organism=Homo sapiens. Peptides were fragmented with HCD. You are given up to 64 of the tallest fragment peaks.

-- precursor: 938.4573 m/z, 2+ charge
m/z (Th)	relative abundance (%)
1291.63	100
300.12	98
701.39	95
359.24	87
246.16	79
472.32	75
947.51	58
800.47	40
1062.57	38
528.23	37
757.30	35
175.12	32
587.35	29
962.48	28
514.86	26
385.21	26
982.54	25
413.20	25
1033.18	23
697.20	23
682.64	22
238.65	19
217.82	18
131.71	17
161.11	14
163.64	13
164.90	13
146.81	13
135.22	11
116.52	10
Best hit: ATPSDIDNDFVNDIIAR (confidence 0.99)
Chemical formula: C80H126N22O30
Calculated mass: 1874.9010 Da
Backbone bonds with an ion: 8 of 16
Measured neutral mass: 1874.900 Da
Stretches of unproven order: A1-I6, D7-F10
Fragment annotation:
y1 175.12
y2 246.16
internal PSD 300.12
y3 359.24
internal PSDI 413.20
y4 472.32
internal PSDID 528.23
y5 587.35
y6 701.39
y7 800.47
y11 1291.63